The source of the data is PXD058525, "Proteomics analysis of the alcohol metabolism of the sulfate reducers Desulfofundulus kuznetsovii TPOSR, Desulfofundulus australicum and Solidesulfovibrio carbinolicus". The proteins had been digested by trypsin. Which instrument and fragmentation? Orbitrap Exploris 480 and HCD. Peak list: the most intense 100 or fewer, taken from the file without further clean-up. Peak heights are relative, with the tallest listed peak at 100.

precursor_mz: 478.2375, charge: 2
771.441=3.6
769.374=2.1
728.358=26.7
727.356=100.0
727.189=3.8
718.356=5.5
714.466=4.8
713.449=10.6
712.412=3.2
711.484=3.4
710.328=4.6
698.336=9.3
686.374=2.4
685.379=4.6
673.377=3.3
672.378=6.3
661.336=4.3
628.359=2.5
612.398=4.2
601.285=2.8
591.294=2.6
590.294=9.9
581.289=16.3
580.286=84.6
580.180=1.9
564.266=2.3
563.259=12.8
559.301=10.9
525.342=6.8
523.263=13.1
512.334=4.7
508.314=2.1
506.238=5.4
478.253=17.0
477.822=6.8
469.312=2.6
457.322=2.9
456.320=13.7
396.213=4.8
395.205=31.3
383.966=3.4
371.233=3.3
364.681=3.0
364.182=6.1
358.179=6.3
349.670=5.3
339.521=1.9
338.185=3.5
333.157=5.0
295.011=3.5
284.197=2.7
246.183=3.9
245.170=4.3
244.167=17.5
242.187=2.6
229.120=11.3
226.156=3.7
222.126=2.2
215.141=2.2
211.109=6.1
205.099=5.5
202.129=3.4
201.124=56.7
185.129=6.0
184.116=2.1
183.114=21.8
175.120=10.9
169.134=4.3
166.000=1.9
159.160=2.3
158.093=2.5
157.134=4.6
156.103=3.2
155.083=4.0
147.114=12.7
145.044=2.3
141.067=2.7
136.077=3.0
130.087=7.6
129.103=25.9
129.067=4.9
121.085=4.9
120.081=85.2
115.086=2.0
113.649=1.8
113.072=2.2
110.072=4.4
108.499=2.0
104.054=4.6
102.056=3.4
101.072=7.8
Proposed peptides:
1. EVFGQGYR, 99%
PTMs: none
Elemental formula: C43H62N12O13
Bond coverage: 6 of 7
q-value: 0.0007
From protein: Uncharacterized protein (C3Y92_19740, A0A4P6I5J0)
Location: 185-192
Observed mass: 954.460 Da
Order not shown by the fragments: E1-V2
Ions assigned:
- immonium Q, 101.072
- a1+, 102.056
- immonium F, 120.081
- immonium F iso1, 121.085
- immonium Y, 136.077
- y1-NH3+, 158.093
- y1+, 175.120
- a2+, 201.124
- a2+ iso1, 202.129
- FG internal, 205.099
- b2-H2O+, 211.109
- b2+, 229.120
- FGQ internal, 333.157
- y2+, 338.185
- b3-H2O+, 358.179
- y6++, 364.182
- y6++ iso1, 364.681
- y3+, 395.205
- y4-NH3+, 506.238
- y4+, 523.263
- y5-NH3+, 563.259
- y5-NH3+ iso1, 564.266
- y5+, 580.286
- y5+ iso1, 581.289
- y6-NH3+, 710.328
- y6+, 727.356
- y6+ iso1, 728.358
Likely co-fragmented peptide: ALVLGAGGAAR (2+, m/z 478.29): b2+ 185.129, b3+ 284.197, b6+ 525.342, y7+ 559.301, y8+ 672.378